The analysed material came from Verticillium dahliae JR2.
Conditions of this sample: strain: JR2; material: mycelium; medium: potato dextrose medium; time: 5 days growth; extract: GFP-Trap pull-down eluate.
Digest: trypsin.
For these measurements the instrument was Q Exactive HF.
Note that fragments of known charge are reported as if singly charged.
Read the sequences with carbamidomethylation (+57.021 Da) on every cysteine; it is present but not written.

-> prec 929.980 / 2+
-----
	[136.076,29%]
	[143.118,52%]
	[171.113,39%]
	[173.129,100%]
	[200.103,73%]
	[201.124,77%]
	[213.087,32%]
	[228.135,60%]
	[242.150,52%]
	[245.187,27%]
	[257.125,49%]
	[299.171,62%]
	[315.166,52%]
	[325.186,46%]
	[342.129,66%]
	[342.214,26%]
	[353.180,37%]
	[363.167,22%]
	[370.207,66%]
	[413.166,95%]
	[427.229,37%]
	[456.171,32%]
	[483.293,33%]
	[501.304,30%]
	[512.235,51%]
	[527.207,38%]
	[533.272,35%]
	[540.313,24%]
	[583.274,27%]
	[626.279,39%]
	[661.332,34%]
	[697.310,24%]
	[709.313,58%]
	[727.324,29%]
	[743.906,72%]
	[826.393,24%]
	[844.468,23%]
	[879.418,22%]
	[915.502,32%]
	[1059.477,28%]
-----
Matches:
1. SINPDEAVAYGAAVQAGIL	90%
PTMs: none
Elemental formula: C82H131N21O28
Calculated mass: 1857.9472 Da
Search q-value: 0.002
Labelled peaks:
136.076: Y immonium
173.129: a2
200.103: int GAA
201.124: b2
242.150: int AVA
245.187: y2
257.125: int QAG
299.171: int AVQ
315.166: b3
325.186: int INP
342.129: int PDE
363.167: int AYGA
370.207: int AAVQ
413.166: int PDEA
456.171: int NPDE
501.304: y5
512.235: int PDEAV
583.274: int PDEAVA
709.313: b7-H2O
727.324: b7
826.393: b8
879.418: b9-H2O